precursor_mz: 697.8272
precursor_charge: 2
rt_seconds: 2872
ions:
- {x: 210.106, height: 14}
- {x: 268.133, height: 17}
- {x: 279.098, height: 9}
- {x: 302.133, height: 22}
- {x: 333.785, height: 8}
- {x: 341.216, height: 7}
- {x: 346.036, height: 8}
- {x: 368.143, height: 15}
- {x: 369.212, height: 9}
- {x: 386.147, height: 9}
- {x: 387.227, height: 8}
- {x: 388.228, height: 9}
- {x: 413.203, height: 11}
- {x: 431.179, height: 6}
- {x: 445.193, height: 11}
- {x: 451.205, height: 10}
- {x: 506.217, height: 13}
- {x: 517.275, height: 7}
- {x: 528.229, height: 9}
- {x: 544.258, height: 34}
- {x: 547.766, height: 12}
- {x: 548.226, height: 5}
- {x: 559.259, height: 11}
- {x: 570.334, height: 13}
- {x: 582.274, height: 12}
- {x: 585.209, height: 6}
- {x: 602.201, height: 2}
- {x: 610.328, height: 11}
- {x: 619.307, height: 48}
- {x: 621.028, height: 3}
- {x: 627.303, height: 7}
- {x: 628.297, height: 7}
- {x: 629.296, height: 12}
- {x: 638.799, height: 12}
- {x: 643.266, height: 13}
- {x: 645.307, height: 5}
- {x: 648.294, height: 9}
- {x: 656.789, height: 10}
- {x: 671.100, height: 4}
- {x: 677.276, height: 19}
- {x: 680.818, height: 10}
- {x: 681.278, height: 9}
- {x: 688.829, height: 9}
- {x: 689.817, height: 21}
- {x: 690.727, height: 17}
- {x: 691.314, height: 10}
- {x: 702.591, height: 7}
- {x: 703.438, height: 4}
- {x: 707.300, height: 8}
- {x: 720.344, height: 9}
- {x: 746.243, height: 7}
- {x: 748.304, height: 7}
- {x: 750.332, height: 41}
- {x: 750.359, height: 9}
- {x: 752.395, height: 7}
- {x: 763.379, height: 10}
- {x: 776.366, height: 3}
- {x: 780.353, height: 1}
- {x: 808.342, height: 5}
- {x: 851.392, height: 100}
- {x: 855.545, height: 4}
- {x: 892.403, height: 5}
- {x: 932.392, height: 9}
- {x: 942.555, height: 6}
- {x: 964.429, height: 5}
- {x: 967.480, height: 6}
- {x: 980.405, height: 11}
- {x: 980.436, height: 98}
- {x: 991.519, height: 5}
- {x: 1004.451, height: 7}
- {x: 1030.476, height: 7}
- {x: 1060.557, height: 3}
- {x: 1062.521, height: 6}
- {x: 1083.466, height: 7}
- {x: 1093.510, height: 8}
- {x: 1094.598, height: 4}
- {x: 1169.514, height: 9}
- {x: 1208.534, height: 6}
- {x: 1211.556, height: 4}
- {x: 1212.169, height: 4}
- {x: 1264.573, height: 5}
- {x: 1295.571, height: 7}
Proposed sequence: VSDLETMLDESR, probability 99%
PTMs: none; Theoretical neutral mass: 1393.6395 Da; Precursor mass error: +0.2 ppm; Explained intensity: 44%; Bonds covered: 9 of 11; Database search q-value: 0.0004; Observed mass: 1393.640 Da; Order not shown by the fragments: E10-R12
Peak assignments: b3 at 302.133; int(SDLE) at 445.193; y4 at 506.217; b5 at 544.258; y5 at 619.307; b6-H2O at 627.303; b6 at 645.307; y11++ at 648.294; parent-H2O++ at 688.829; y6 at 750.332; y7 at 851.392; y8 at 980.436; b9 at 1004.451; y9 at 1093.510; y10 at 1208.534; y11 at 1295.571

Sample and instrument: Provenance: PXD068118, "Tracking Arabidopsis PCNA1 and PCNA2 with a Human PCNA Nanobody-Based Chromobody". The sample under study is from Arabidopsis thaliana. Sample conditions: material: flower buds; genotype: pPCNA1-PCNA1-TagRFP expressing; treatment: pull-down with RFP-Trap; extract: formaldehyde cross-linked RFP-Trap immunoprecipitate. Protease for the digest: trypsin. Note that the instrument was timsTOF Pro 2.